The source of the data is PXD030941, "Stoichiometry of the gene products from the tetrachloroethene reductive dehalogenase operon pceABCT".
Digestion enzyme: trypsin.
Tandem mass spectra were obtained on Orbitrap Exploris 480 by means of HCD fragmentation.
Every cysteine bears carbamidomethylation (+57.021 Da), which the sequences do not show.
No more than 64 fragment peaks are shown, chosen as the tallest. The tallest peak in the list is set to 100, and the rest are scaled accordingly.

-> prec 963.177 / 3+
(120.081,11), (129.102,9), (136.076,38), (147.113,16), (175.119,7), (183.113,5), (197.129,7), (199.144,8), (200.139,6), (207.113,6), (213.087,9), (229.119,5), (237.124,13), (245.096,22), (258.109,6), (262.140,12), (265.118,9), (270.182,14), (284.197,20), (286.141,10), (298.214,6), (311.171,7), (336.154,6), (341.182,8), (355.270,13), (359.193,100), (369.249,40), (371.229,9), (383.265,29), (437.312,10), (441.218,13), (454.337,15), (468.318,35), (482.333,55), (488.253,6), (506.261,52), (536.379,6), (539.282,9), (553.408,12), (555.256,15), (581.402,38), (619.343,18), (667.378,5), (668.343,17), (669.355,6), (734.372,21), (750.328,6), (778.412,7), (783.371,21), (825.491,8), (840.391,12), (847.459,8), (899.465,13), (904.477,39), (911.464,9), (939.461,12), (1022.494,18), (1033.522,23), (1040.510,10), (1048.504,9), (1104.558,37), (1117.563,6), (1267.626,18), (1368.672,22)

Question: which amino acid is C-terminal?
Lysine, i.e. K.

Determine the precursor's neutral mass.
2886.509 Da, i.e. (m/z − 1.00728) × 3.

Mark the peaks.
imm(F) = 120.081, y1-H2O = 129.102, imm(Y) = 136.076, y1 = 147.113, internal VP = 197.129, internal VV = 199.144, internal PD = 213.087, internal ID = 229.119, internal TY-CO = 237.124, internal PM(ox) = 245.096, internal AEG = 258.109, y2 = 262.140, internal TY = 265.118, internal GIV = 270.182, b3 = 284.197, internal IDG = 286.141, internal VVV = 298.214, internal PVN = 311.171, internal TYA = 336.154, y3-H2O = 341.182, a4 = 355.270, y3 = 359.193, internal GIVV = 369.249, b4 = 383.265, internal VPM(ox)P = 441.218, a5 = 454.337, b5 = 482.333, y4-H2O = 488.253, y4 = 506.261, internal PVNID = 539.282, a6 = 553.408, internal PM(ox)PVN = 555.256, b6 = 581.402, y5 = 619.343, internal PM(ox)PVNI = 668.343, y6 = 734.372, b8 = 825.491, y7 = 847.459, y8 = 904.477, y9 = 1033.522, y10 = 1104.558, y11 = 1267.626, y12 = 1368.672

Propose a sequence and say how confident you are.
1. LGIVVVPM(ox)PVNIDGVTYAEGIDIFPDK (99%)